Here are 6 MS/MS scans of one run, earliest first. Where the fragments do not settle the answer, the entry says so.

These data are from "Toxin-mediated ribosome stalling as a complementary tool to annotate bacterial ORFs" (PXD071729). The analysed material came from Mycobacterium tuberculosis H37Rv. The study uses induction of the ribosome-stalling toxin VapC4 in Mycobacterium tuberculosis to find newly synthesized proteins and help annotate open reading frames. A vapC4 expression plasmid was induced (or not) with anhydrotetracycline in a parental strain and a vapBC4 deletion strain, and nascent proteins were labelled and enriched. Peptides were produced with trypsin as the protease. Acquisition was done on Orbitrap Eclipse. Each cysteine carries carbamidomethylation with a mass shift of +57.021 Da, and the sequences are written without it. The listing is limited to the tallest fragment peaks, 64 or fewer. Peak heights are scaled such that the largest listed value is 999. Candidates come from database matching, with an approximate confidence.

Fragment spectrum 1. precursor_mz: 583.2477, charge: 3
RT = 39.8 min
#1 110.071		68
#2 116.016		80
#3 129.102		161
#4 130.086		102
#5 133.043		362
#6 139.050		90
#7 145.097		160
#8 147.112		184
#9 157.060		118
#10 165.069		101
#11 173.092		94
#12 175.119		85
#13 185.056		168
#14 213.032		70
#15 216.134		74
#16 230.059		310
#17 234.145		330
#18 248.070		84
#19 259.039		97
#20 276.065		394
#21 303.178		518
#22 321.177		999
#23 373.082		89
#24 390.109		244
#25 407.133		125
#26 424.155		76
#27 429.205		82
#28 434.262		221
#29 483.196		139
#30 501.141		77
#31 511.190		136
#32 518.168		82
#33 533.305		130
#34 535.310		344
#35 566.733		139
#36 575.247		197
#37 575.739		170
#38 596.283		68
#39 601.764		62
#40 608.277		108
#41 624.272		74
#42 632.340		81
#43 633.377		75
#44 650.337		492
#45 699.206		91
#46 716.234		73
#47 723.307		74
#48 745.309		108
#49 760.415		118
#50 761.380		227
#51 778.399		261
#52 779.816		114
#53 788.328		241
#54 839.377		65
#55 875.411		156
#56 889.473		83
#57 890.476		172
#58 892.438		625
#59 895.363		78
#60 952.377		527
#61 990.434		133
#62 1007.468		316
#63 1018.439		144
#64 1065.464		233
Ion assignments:
y1: 175.119
y2: 303.178
y4: 608.277
y5: 723.307
y7: 895.363
y8: 952.377
y9: 1065.464
y10^2: 601.764
y14^2: 788.328
b2: 173.092
y14-NH3^2: 779.816
a2: 145.097
imm(H): 110.071
First choice: ATSGDNHLGGDDW[Trp->Kynurenin]DQR - very likely, 90%
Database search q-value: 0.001; Protein: Chaperone protein DnaK (dnaK, P9WMJ9); Protein positions: 192-207

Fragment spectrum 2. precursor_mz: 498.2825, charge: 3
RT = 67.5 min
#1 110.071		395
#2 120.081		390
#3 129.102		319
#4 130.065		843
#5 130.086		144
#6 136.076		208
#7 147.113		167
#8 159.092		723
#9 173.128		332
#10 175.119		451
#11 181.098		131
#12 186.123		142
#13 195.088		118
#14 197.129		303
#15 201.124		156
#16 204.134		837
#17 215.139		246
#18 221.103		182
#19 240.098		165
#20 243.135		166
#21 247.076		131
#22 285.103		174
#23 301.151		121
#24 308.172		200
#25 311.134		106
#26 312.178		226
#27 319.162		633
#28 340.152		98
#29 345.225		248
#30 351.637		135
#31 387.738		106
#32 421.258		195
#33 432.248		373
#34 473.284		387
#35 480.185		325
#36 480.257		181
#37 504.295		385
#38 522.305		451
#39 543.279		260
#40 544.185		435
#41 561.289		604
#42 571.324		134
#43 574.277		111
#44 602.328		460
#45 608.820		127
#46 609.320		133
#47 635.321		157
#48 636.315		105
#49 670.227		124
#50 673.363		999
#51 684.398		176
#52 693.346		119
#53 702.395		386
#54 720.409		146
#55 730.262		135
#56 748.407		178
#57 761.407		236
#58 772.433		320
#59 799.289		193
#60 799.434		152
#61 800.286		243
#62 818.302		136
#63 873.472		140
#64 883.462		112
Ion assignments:
y1: 175.119
y3: 345.225
y4: 473.284
y5: 602.328
y6: 673.363
y7: 772.433
b2: 195.088
b3: 308.172
b4: 421.258
b5: 522.305
b7: 720.409
b5-H2O: 504.295
b7-H2O: 702.395
imm(H): 110.071
First choice: HGLLTPTVAEQAVR isolated at M+1 - near certain, 99%
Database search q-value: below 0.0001; Protein: DUF402 domain-containing protein (Rv1632c, O06149); Protein positions: 101-114

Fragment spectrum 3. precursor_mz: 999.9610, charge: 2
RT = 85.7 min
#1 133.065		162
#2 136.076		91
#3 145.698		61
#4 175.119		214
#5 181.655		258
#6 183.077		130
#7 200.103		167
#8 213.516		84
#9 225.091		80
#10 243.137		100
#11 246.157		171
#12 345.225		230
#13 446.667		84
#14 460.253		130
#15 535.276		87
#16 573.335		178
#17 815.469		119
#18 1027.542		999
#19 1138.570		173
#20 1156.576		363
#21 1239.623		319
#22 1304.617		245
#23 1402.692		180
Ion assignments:
y1: 175.119
y2: 246.157
y3: 345.225
y4: 460.253
y5: 573.335
y7: 815.469
y9: 1027.542
y10: 1156.576
b2: 200.103
y10-H2O: 1138.570
y11-CH4SO: 1239.623
y12-CH4SO: 1402.692
b2-NH3: 183.077
imm(Y): 136.076
First choice: AQGSSTYM[Oxidation]EPDEILDVAR isolated at M+1 - near certain, 99%
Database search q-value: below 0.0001; Protein: FO synthase (fbiC, P9WP77); Protein positions: 116-133

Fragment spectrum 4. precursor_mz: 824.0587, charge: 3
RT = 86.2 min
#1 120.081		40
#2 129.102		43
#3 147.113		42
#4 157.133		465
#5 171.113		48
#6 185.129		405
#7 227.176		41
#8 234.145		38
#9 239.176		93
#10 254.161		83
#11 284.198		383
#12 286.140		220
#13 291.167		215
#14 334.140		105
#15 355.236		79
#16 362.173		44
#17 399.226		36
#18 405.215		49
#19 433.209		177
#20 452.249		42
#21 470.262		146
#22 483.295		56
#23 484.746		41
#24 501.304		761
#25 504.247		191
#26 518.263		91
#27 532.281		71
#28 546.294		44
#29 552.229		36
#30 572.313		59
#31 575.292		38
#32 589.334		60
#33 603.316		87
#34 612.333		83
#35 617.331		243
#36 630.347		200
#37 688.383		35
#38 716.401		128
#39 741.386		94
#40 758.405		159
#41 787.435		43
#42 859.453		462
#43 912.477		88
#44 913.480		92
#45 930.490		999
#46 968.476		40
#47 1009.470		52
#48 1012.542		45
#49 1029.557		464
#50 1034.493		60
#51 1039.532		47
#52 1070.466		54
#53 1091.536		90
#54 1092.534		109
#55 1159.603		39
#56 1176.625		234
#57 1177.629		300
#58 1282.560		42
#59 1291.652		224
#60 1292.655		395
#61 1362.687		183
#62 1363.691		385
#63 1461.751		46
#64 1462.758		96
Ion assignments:
y1: 147.113
y7: 716.401
y9: 968.476
y9^2: 484.746
y10: 1039.532
b9^2: 552.229
y1-H2O: 129.102
First choice: MALHYEGWDVEVAHDGQEAIAK isolated at M+1 - long shot, 35%

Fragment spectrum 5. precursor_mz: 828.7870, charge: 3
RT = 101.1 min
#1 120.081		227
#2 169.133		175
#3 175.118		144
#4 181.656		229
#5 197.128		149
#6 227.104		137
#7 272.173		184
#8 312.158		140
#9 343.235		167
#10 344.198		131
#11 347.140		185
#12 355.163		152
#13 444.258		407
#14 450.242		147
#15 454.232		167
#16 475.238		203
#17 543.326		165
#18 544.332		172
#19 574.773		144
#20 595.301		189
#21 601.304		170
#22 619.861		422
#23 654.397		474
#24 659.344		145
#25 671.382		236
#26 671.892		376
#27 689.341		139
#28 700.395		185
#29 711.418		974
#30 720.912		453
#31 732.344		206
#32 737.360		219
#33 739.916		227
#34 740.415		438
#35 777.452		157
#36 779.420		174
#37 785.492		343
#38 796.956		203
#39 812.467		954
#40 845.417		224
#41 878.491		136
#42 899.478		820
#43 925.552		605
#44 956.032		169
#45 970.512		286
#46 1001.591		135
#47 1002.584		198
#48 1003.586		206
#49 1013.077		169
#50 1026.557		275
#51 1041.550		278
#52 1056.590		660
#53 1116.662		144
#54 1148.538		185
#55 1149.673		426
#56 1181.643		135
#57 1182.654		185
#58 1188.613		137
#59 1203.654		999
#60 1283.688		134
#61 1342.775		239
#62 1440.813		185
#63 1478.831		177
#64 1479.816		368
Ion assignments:
y1: 175.118
y12: 1149.673
y15: 1440.813
y15^2: 720.912
y16^2: 777.452
y19^2: 956.032
b3: 347.140
First choice: MSQIIEEVLPGHPAGILAGPNIAR isolated at M+1 - likely, 65%

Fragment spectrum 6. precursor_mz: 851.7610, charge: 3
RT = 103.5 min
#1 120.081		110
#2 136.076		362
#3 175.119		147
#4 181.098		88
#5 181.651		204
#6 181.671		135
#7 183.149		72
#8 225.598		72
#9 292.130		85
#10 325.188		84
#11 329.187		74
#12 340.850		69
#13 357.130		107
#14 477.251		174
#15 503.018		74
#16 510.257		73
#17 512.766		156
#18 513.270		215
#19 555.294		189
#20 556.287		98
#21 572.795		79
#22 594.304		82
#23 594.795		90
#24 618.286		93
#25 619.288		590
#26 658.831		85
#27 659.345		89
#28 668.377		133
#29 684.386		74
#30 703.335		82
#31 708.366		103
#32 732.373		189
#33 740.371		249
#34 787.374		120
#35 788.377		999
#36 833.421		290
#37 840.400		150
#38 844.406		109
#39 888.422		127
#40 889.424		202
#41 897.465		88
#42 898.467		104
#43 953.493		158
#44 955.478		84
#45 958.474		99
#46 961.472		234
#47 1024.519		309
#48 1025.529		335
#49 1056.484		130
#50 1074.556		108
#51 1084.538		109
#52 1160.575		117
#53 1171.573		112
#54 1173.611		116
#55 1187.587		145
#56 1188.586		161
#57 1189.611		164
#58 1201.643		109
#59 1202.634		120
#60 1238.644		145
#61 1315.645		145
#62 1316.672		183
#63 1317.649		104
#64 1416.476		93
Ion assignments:
y1: 175.119
y5: 619.288
y6: 732.373
y7: 833.421
y8: 961.472
y9: 1074.556
b8: 840.400
b9: 953.493
b9^2: 477.251
b10: 1024.519
b10^2: 512.766
b11: 1187.587
b11^2: 594.304
b12: 1315.645
y6-CH4SO: 668.377
b17-H2O^2: 958.474
imm(Y): 136.076
b10^2 13C: 513.270
b10 13C: 1025.529
b11 13C: 1188.586
First choice: AGRPTPEMLAYQYLQTLPEM[Oxidation]AR isolated at M+1 - near certain, 98%
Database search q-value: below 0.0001; Protein: Uncharacterized protein Rv1488 (Rv1488, P9WPR9); Protein positions: 266-287